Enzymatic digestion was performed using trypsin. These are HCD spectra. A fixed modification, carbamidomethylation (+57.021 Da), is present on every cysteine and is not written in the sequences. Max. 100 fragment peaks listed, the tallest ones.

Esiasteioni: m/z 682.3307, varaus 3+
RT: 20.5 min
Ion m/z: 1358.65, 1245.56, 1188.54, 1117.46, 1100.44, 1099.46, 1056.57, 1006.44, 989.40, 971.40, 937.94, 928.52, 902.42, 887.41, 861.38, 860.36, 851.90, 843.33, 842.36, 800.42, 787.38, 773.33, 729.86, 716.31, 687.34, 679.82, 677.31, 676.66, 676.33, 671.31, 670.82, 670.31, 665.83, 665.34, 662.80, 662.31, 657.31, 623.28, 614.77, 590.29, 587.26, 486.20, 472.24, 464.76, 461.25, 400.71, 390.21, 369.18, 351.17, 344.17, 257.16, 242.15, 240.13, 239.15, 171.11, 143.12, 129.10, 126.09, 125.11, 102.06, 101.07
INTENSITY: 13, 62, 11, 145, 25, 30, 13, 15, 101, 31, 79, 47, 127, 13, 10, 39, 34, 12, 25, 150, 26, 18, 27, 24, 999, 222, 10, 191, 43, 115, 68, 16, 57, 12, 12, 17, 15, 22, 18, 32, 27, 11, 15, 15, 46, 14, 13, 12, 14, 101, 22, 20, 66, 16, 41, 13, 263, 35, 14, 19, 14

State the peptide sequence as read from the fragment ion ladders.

The precursor ion at m/z 682.3307 carries charge 3+, so its neutral mass is 2043.970 Da.

y ladder, read from the C-terminal end, beginning with water plus a proton (19.018):
y? 390.21: +371.19 = an unresolved gap
y? 461.25: +71.04 = A
y? 590.29: +129.04 = E
y? 687.34: +97.05 = P
y? 800.42: +113.08 = L/I
y? 928.52: +128.10 = K
y? 1056.57: +128.05 = Q
What is left from the last y ion to MH+: 988.41 = an unresolved gap

b fragments, read from the N-terminus, starting with one proton (1.007):
b? 171.11: +170.10 = tentatively A + V, or G + L/I, order unknown
b? 242.15: +71.04 = A
b? 472.24: +230.09 = tentatively E + T, or M + V, order unknown
b? 587.26: +115.02 = D
b? 716.31: +129.05 = E
b? 773.33: +57.02 = G
b? 860.36: +87.03 = S
b? 989.40: +129.04 = E
b? 1117.46: +128.06 = Q
b? 1245.56: +128.10 = K
b? 1358.65: +113.09 = L/I

Combined: <170.10>A<230.09>DEGSEQKLPEA<371.19>. These steps give only the mass of each gap. Each L may be isoleucine.

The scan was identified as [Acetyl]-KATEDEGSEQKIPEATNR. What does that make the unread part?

[Acetyl]-K weighs 170.106, for the gap of 170.10.
TE weighs 230.090, for the gap of 230.09.
TNR weighs 371.192, for the gap of 371.19.
Peptide mass: 2043.971 Da (calculated).

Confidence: very strong
Marked peaks:
101.07 imm. Q
102.06 imm. E
143.12 a1
171.11 b1
242.15 b2
257.16 internal QK
344.17 y6^2
390.21 y3
400.71 y7^2
461.25 y4
464.76 y8^2
472.24 b4
486.20 b9-H2O^2
587.26 b5
590.29 y5
614.77 b11-NH3^2
623.28 b11^2
665.34 y12^2
670.31 y6-NH3
670.82 b12-H2O^2
671.31 b12-NH3^2
676.33 prec-H2O^3
676.66 prec-NH3^3
679.82 b12^2
687.34 y6
716.31 b6
729.86 y13^2
773.33 b7
787.38 y14^2
800.42 y7
842.36 b8-H2O
843.33 b8-NH3
851.90 y15^2
860.36 b8
902.42 y16^2
928.52 y8
937.94 y17^2
971.40 b9-H2O
989.40 b9
1056.57 y9
1099.46 b10-H2O
1100.44 b10-NH3
1117.46 b10
1245.56 b11
1358.65 b12